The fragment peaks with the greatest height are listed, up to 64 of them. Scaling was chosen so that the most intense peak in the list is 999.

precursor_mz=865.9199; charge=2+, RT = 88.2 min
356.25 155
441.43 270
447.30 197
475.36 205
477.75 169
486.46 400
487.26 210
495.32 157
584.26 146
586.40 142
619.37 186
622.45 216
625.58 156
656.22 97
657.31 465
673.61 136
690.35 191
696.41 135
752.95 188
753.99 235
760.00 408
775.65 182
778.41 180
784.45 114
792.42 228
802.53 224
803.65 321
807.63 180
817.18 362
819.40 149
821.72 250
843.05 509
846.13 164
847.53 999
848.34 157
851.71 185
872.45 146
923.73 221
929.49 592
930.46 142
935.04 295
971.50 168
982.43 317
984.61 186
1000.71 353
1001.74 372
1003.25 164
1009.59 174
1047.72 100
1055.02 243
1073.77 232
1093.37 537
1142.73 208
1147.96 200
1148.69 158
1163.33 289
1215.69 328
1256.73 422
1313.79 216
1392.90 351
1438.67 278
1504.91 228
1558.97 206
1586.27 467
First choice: ILLEDFASGYM[+15.9949]QAEK
Match confidence: 99%
Calculated monoisotopic mass: 1729.8233 Da
Precursor error: +1.1 ppm
Share of listed intensity explained: 22%
Backbone bonds with an ion: 7 of 14
Protein match: Surfactin synthase subunit 2 (srfAB, Q04747)
Location: 3262-3276
Neutral mass: 1729.825 Da
Order taken from the database: E4-D5, S8-Y10, Q12-K15
Peak identities:
356.25 155 none
441.43 270 a4
447.30 197 none
475.36 205 y4
477.75 169 none
486.46 400 none
487.26 210 none
495.32 157 none
584.26 146 b5
586.40 142 none
619.37 186 none
622.45 216 y5
625.58 156 none
656.22 97 none
657.31 465 none
673.61 136 none
690.35 191 none
696.41 135 y12²⁺
752.95 188 y13²⁺
753.99 235 none
760.00 408 none
775.65 182 none
778.41 180 none
784.45 114 b7-H2O
792.42 228 none
802.53 224 b7
803.65 321 none
807.63 180 none
817.18 362 none
819.40 149 none
821.72 250 none
843.05 509 none
846.13 164 none
847.53 999 none
848.34 157 none
851.71 185 none
872.45 146 none
923.73 221 none
929.49 592 y8
930.46 142 y8 iso1
935.04 295 none
971.50 168 none
982.43 317 none
984.61 186 none
1000.71 353 y9
1001.74 372 none
1003.25 164 none
1009.59 174 none
1047.72 100 none
1055.02 243 none
1073.77 232 none
1093.37 537 none
1142.73 208 none
1147.96 200 none
1148.69 158 none
1163.33 289 none
1215.69 328 none
1256.73 422 b11
1313.79 216 none
1392.90 351 none
1438.67 278 b13-NH3
1504.91 228 y13
1558.97 206 none
1586.27 467 none

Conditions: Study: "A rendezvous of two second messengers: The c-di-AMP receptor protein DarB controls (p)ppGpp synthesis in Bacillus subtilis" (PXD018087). Source organism: Bacillus subtilis subsp. subtilis str. 168. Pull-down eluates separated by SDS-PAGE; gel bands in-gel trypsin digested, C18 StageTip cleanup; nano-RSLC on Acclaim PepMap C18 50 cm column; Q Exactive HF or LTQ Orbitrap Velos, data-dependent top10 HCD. Sample conditions: strain: 168; material: affinity pull-down eluate; extract: SDS-PAGE gel band, in-gel trypsin digest. Protease: trypsin. The spectra were recorded with CID fragmentation. Fragment tolerance: 0.5 m/z.